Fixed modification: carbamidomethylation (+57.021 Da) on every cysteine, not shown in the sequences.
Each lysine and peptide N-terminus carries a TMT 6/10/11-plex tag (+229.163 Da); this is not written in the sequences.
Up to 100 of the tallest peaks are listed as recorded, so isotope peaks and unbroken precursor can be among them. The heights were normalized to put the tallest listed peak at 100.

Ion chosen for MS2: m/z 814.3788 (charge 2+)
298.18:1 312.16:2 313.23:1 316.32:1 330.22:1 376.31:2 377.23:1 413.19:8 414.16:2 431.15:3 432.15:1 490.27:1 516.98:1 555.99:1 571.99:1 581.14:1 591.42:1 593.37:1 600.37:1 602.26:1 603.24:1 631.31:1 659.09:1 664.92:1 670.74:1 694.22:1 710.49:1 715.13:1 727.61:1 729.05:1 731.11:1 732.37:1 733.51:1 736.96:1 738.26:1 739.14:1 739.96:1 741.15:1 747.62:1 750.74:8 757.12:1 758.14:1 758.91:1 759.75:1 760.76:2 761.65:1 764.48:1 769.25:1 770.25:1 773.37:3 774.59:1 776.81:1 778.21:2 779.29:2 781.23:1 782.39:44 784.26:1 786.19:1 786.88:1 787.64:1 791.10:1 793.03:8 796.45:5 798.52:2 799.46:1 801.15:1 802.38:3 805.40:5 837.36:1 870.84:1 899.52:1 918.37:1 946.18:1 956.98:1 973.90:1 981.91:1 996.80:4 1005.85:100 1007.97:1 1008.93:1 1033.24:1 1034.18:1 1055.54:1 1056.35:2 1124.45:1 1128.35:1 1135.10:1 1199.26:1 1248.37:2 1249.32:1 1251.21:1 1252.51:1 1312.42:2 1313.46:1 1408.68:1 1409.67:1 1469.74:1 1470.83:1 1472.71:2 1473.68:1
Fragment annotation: b9 at 1312.42; b10 +C at 1472.71; precursor-H2O++ at 805.40; b9 isotope at 1313.46; b10 isotope at 1473.68
Assignment: FLNM(+15.99)ETM(+15.99)ALCH - 0.60 / something unlisted - 0.40

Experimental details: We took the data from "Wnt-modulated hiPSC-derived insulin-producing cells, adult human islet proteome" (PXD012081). This one is from Homo sapiens. Sample conditions: run type: fraction series; material: hiPSC-derived pancreatic endocrine cells and adult pancreatic islets (mixed in TMT pool); extract: basic pH reversed-phase peptide fraction. Digestion was done with trypsin. Setup: Orbitrap Fusion, CID. Expect fragment mass errors of up to 0.5 m/z.